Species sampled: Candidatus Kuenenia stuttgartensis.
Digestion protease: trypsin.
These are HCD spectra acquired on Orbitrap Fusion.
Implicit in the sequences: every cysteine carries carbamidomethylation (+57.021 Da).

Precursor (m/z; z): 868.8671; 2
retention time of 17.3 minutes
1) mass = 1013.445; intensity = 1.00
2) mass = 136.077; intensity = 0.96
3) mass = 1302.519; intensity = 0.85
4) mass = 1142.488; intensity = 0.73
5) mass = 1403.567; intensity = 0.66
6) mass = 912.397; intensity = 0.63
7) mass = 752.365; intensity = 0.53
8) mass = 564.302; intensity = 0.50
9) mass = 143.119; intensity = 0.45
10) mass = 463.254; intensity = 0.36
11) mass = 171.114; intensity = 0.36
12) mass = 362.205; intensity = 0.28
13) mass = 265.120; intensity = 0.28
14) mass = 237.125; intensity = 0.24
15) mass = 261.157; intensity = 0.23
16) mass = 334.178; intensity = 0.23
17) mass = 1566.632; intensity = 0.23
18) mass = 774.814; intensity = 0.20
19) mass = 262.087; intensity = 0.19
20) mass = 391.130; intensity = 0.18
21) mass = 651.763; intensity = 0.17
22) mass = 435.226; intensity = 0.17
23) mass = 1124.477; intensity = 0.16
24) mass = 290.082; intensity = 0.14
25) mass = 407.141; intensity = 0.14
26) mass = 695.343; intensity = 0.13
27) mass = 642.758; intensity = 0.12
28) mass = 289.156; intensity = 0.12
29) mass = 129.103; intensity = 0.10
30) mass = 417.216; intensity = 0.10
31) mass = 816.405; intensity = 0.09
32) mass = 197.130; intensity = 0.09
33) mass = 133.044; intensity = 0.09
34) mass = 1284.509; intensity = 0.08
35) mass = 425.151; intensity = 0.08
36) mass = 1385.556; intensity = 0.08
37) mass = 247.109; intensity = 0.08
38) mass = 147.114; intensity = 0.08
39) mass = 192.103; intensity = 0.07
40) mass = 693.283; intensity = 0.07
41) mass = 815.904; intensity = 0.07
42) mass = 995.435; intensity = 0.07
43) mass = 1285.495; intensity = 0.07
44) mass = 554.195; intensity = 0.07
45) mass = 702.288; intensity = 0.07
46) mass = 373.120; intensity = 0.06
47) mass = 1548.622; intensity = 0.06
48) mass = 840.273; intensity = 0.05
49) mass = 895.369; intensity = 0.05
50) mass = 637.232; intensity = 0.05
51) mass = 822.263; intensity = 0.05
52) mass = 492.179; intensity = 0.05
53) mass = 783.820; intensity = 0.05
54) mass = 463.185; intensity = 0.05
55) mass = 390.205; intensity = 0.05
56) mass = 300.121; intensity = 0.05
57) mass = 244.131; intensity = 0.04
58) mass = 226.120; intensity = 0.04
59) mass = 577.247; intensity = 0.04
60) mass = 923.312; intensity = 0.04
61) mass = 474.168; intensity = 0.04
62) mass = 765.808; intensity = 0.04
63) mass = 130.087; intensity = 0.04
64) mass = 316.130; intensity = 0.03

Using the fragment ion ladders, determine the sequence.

For precursor m/z 868.8671 and charge 2+: neutral mass 1735.720 Da.

y-ion series, C-terminus onward, starting at 19.018 (water plus a proton):
y1 147.114: +128.096 = K
y2 261.157: +114.043 = N
y3 362.205: +101.048 = T
y4 463.254: +101.049 = T
y5 564.302: +101.048 = T
y6 695.343: +131.041 = M
y7 752.365: +57.022 = G
y8 912.397: +160.032 = C(+57.02)
y9 1013.445: +101.048 = T
y10 1142.488: +129.043 = E
y11 1302.519: +160.031 = C(+57.02)
y12 1403.567: +101.048 = T
y13 1566.632: +163.065 = Y
Mass difference, last y ion to MH+: 170.09 = possibly A + V, or G + L/I

b series | from N-terminus | start H+ (1.007):
b2 171.114: +170.107 = possibly A + V, or G + L/I
b3 334.178: +163.064 = Y
b4 435.226: +101.048 = T

From these steps alone: [gap 170.107]YTCETCGMTTTNK.

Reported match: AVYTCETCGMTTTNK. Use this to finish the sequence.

170.107 = AV (calculated 170.106)
Calculated mass 1735.722 Da; observed 1735.720 Da.

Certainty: 0.99
Ions assigned: 147.114 y1, 261.157 y2, 362.205 y3, 463.254 y4, 564.302 y5, 695.343 y6, 752.365 y7, 912.397 y8, 1013.445 y9, 1142.488 y10, 1302.519 y11, 651.763 y11(2+), 1403.567 y12, 702.288 y12(2+), 1566.632 y13, 783.820 y13(2+), 171.114 b2, 334.178 b3, 435.226 b4, 129.103 y1-18, 130.087 y1-17, 244.131 y2-17, 895.369 y8-17, 995.435 y9-18, 1124.477 y10-18, 1284.509 y11-18, 1285.495 y11-17, 642.758 y11-18(2+), 1385.556 y12-18, 693.283 y12-18(2+), 1548.622 y13-18, 774.814 y13-18(2+), 417.216 b4-18, 577.247 b5-18, 143.119 a2, 237.125 internal-YT-28, 247.109 internal-YT-18, 262.087 internal-TC, 265.120 internal-YT, 290.082 internal-CE, 373.120 internal-TCE-18, 391.130 internal-TCE, 407.141 internal-YTC-18, 425.151 internal-YTC, 492.179 internal-TCET, 554.195 internal-YTCE, 133.044 Imm-C(cam), 136.077 Imm-Y